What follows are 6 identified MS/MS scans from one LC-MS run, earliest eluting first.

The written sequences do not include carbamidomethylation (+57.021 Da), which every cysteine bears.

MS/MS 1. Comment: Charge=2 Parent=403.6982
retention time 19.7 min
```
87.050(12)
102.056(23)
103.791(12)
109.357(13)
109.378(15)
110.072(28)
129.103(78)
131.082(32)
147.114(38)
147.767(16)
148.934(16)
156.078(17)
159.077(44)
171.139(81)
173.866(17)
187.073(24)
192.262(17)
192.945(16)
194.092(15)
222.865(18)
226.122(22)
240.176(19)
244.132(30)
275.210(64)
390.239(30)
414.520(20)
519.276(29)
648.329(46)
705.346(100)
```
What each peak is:
immonium E: 102.06
y1-H2O: 129.10
a2: 131.08
y1: 147.11
b2: 159.08
int. GE: 187.07
int. DK: 244.13
y2: 275.21
y3: 390.24
y4: 519.28
y5: 648.33
y6: 705.35
Proposed sequence: TGEEDKK
ID confidence: near certain, 99%
Could also be: n/a

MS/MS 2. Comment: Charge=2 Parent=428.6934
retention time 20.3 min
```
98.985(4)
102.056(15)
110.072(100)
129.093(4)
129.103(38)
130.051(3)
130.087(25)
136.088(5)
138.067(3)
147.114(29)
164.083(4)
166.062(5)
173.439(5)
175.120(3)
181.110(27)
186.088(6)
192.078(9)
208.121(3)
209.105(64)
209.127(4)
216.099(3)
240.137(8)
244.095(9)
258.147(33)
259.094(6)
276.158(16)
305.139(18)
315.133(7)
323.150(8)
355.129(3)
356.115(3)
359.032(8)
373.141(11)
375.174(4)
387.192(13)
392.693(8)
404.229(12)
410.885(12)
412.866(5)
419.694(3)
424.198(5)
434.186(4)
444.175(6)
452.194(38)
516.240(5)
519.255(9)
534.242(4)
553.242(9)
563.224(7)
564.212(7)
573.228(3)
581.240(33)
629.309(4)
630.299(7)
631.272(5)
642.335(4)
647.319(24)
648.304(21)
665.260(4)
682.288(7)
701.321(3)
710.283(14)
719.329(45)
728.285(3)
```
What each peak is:
immonium E: 102.06
immonium H: 110.07
y1-H2O: 129.10
y1-NH3: 130.09
y1: 147.11
a2: 181.11
int. AN: 186.09
b2: 209.11
int. NE-CO: 216.10
int. NE: 244.10
y2-H2O: 258.15
int. EE: 259.09
y2: 276.16
b3-H2O: 305.14
int. ANE: 315.13
b3: 323.15
int. NEE-H2O: 355.13
int. NEE: 373.14
y3-H2O: 387.19
precursor-H2O++: 419.69
a4: 424.20
b4-H2O: 434.19
int. ANEE: 444.18
b4: 452.19
y4-H2O: 516.24
y4: 534.24
a5: 553.24
b5-H2O: 563.22
b5-NH3: 564.21
b5: 581.24
a6: 682.29
y6-H2O: 701.32
b6: 710.28
y6: 719.33
Proposed sequence: HANEEEK
ID confidence: near certain, 99%
Could also be: n/a

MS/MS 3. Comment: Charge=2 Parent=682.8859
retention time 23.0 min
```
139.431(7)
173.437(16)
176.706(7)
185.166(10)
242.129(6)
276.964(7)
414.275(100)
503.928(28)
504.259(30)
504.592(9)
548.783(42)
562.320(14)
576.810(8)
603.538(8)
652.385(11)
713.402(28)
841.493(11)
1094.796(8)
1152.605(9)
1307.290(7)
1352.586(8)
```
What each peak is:
a2: 185.17
y10++: 576.81
b6: 652.39
y6: 713.40
y7: 841.49
y10: 1152.61
Proposed sequence: LVSSHKPVQNQK
ID confidence: very likely, 90%
Could also be: n/a

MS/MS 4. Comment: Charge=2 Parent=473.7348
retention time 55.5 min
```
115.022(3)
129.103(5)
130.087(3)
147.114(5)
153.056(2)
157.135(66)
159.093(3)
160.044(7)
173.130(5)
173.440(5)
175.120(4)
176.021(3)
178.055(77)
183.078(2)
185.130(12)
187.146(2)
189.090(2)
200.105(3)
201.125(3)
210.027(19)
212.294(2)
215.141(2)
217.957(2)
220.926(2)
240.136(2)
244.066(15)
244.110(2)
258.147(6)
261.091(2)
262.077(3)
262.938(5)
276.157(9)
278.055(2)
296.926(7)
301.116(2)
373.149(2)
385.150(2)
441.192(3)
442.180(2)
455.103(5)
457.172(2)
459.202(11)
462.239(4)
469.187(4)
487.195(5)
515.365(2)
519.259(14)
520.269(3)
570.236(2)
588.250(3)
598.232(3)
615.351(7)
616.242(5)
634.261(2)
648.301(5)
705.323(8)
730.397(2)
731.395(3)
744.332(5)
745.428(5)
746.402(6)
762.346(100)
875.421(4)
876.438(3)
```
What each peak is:
y1-H2O: 129.10
y1-NH3: 130.09
y1: 147.11
a2: 157.14
immonium W: 159.09
b2: 185.13
int. GW: 244.11
y2-H2O: 258.15
y2: 276.16
int. GGEG: 301.12
y3: 462.24
y4: 519.26
y5: 648.30
y6: 705.32
y7-H2O: 744.33
y7: 762.35
Proposed sequence: ALGGEGWEK
ID confidence: near certain, 99%
Could also be: n/a

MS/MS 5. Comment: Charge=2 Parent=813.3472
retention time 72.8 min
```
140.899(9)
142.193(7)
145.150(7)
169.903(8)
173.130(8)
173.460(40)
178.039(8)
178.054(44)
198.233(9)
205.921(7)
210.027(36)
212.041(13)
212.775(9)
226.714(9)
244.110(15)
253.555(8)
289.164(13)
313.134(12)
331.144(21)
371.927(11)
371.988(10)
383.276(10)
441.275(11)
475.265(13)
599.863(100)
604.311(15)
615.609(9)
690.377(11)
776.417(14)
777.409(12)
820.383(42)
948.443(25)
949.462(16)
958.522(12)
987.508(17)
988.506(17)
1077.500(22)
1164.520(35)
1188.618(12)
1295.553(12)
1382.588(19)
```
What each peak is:
b2: 244.11
y3: 289.16
b3-H2O: 313.13
b3: 331.14
y5: 475.27
y6: 604.31
y8: 820.38
y9: 948.44
y10: 1077.50
y11: 1164.52
y12: 1295.55
y13: 1382.59
Proposed sequence: GWSMSEQSEESVGGR
ID confidence: near certain, 99%
Could also be: n/a

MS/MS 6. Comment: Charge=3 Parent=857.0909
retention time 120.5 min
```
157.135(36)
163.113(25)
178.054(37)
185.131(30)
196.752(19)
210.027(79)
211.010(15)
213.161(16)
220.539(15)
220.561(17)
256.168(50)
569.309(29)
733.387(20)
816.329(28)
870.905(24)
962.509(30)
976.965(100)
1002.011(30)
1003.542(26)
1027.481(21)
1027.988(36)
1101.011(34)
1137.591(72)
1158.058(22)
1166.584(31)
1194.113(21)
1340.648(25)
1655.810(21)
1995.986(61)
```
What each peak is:
a2: 157.14
b2: 185.13
b3: 256.17
y10++: 569.31
y16++: 870.91
y18++: 976.97
y19++: 1027.48
y19++ M+1: 1027.99
y20++: 1101.01
y10: 1137.59
Proposed sequence: AIALFTPDACGLSDPAHVESLQEK
ID confidence: very likely, 90%
Could also be: n/a

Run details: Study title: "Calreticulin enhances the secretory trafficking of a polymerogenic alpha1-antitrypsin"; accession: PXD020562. Sample species: Homo sapiens. Conditions of this sample: strain: Huh7.5; material: hepatoma cells; treatment: transfected with eYFP-ATZ; extract: GFP-Trap pull-down of eYFP-ATZ. Digested with trypsin. Fragmentation: HCD.